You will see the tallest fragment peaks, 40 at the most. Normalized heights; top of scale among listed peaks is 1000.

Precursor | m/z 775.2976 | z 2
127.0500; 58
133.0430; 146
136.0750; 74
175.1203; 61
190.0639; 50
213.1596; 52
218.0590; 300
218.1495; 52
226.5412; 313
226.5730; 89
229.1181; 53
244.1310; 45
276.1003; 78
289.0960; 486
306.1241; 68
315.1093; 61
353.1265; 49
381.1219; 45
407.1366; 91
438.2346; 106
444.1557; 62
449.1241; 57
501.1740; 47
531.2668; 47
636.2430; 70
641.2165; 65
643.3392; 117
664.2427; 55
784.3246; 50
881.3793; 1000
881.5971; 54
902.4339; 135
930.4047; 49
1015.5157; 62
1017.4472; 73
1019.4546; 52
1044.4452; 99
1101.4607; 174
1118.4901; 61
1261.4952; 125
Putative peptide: C[+57.0215]GAC[+57.0215]GYPGC[+57.0215]EGYAK (firm, 99%)
Modified residues: carbamidomethylation on C1, carbamidomethylation on C4 and carbamidomethylation on C9; Elemental formula: C63H92N18O22S3; Calculated mass: 1548.5796 Da; Bonds covered: 8 of 13; Protein: RnfABCDGE type electron transport complex subunit B (CBS1_06630, A0ABX5QSF1); Precursor neutral mass: 1548.581 Da; Order not fixed by the main ion series: C1-G2, G8-E10, G11-Y12, A13-K14
Assignments:
y(2) 218.15
y(4) 438.23
y(7) 784.32
y(8) 881.38
y(9) 1044.45
y(10) 1101.46
y(11) 1261.50
b(2) 218.06
b(3) 289.10
b(4) 449.12
a(1) 133.04
a(2) 190.06
int(PGC[+57.0215]) 315.11
int(C[+57.0215]GY) 381.12
int(PGC[+57.0215]E) 444.16
int(PGC[+57.0215]EG) 501.17
int(PGC[+57.0215]EGY) 664.24
immonium Y 136.08

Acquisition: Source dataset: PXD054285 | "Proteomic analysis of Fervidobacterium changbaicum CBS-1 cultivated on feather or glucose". Source organism: Fervidobacterium changbaicum. The sample was digested using trypsin. These spectra were measured on Orbitrap Exploris 480.